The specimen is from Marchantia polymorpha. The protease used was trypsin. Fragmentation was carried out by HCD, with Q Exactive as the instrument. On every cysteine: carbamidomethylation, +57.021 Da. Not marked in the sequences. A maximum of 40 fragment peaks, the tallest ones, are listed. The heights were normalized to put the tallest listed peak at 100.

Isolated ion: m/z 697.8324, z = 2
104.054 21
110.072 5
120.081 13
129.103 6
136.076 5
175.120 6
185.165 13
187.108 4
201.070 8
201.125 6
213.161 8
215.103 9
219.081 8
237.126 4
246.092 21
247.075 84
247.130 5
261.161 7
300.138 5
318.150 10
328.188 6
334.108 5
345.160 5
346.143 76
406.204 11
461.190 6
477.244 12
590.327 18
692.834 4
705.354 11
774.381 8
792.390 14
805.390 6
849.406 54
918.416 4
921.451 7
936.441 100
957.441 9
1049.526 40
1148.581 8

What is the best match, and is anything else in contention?
* MDVLSGSDIASGSR (confidence 0.99)

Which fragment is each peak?
* 936.441 = y10
* 247.075 = b2
* 346.143 = b3
* 849.406 = y9
* 1049.526 = y11
* 104.054 = imm M
* 590.327 = y6
* 792.390 = y8
* 185.165 = int. VL-CO
* 477.244 = y5
* 406.204 = y4
* 705.354 = y7
* 318.150 = a3
* 215.103 = int. DV
* 213.161 = int. VL
* 1148.581 = y12
* 219.081 = a2
* 774.381 = y8-H2O
* 175.120 = y1
* 201.125 = int. LS
* 328.188 = int. DVL
* 187.108 = int. DV-CO
* 918.416 = b9

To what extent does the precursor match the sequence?
Calculated m/z 697.8326 implies an error of -0.4 ppm.

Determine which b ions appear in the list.
b2, b3 and b9.